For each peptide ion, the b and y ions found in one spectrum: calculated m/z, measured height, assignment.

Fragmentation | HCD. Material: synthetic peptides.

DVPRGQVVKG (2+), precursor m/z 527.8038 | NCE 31
204.1343 500 y2
215.1026 97 b2
303.2027 111 y3
327.1719 83 b6(2+)
376.7061 69 b7(2+)
420.7561 194 y8(2+)
426.2403 42 b8(2+)
470.2903 305 y9(2+)
653.3365 139 b6
752.4050 472 b7
840.5050 153 y8
851.4734 999 b8

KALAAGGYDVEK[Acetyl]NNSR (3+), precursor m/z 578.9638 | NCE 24
175.1190 30 y1
262.1510 90 y2
313.2234 40 b3
330.6748 190 y5(2+)
376.1939 130 y3
384.2605 70 b4
395.1961 170 y6(2+)
424.2191 210 b9(2+)
444.7303 190 y7(2+)
455.2976 110 b5
473.7533 60 b10(2+)
490.2368 589 y4
502.2438 50 y8(2+)
512.3191 40 b6
538.2745 40 b11(2+)
569.3406 160 b7
623.3273 70 b12(2+)
640.7969 20 y11(2+)
660.3423 639 y5
680.3488 10 b13(2+)
732.4039 160 b8
737.3702 50 b14(2+)
768.3761 10 y14(2+)
780.8863 30 b15(2+)
789.3849 779 y6
847.4308 999 b9
888.4534 130 y7
946.4993 370 b10
1003.4803 80 y8
1075.5419 160 b11
1245.6473 10 b12

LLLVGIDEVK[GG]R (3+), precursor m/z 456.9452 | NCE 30
175.1190 120 y1
227.1754 679 b2
258.6663 40 y3(2+)
340.2595 160 b3
380.7010 50 y5(2+)
417.2568 480 y2
437.2431 70 y6(2+)
439.3279 20 b4
465.7538 110 y7(2+)
496.3493 80 b5
515.2880 190 y8(2+)
516.3253 450 y3
571.8300 70 y9(2+)
609.4334 10 b6
645.3679 420 y4
760.3948 999 y5
873.4789 140 y6
930.5003 919 y7
1029.5687 110 y8

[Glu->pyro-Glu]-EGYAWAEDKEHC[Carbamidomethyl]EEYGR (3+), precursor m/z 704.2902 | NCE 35
169.0608 30 b2
175.1190 300 y1
232.1404 120 y2
332.1241 709 b3
395.2037 290 y3
403.1612 250 b4
475.6929 230 y7(2+)
524.2463 230 y4
540.2142 60 y8(2+)
589.2405 230 b5
604.2617 320 y9(2+)
653.2889 300 y5
660.2776 40 b6
661.7751 380 y10(2+)
726.2964 310 y11(2+)
761.8150 999 y12(2+)
813.3196 559 y6
854.8546 260 y13(2+)
890.3732 90 y14(2+)
950.3785 609 y7
1079.4211 330 y8
1207.5160 70 y9
1322.5430 50 y10